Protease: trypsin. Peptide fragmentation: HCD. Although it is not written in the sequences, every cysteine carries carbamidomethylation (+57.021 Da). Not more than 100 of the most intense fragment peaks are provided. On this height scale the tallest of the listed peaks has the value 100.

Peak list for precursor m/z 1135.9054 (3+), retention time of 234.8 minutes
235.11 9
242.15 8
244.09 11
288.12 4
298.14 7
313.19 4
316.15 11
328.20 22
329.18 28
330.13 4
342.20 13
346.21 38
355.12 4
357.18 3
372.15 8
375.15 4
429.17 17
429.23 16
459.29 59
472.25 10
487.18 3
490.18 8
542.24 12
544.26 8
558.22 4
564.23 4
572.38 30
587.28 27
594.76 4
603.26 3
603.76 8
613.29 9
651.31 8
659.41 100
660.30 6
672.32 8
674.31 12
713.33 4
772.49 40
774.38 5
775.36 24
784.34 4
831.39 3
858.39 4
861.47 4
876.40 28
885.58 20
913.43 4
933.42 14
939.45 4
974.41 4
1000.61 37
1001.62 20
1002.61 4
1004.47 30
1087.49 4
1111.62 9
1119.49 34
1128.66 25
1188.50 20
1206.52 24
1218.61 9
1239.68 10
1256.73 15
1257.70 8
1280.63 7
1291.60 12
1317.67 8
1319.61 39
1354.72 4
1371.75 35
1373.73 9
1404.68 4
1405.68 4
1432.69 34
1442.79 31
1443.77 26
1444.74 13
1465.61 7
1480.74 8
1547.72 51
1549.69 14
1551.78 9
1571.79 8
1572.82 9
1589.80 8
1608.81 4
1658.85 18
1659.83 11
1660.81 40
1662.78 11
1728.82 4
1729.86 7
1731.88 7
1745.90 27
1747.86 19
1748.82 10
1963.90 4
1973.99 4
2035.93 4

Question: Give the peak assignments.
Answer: 346.21 = y3 | 459.29 = y4 | 572.38 = y5 | 659.41 = y6 | 772.49 = y7 | 885.58 = y8 | 1000.61 = y9 | 1128.66 = y10 | 1256.73 = y11 | 1371.75 = y12 | 1442.79 = y13 | 1658.85 = y15 | 1745.90 = y16 | 1973.99 = y18 | 472.25 = b4 | 587.28 = b5 | 674.31 = b6 | 775.36 = b7 | 876.40 = b8 | 933.42 = b9 | 1004.47 = b10 | 1119.49 = b11 | 1206.52 = b12 | 603.76 = b12++ | 1319.61 = b13 | 660.30 = b13++ | 1432.69 = b14 | 1547.72 = b15 | 1660.81 = b16 | 1963.90 = b19 | 328.20 = y3-H2O | 329.18 = y3-NH3 | 1111.62 = y10-NH3 | 1239.68 = y11-NH3 | 1354.72 = y12-NH3 | 858.39 = b8-H2O | 1188.50 = b12-H2O | 594.76 = b12-H2O++ | 651.31 = b13-H2O++ | 242.15 = LQ internal | 244.09 = DQ internal | 288.12 = SEA internal | 298.14 = LSD-H2O internal | 313.19 = LQA internal | 316.15 = LSD internal | 342.20 = LLD internal | 357.18 = QDL internal | 375.15 = SSEA internal | 487.18 = DQQD internal

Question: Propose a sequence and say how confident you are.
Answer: DRLSDSTTGADSLLDISSEADQQDLLSLLQAK (near certain)

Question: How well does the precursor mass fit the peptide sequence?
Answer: Calculated m/z: 1135.9004; error: +4.4 ppm.

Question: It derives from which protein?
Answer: Ankycorbin (RAI14, Q9P0K7), residues 324 to 355.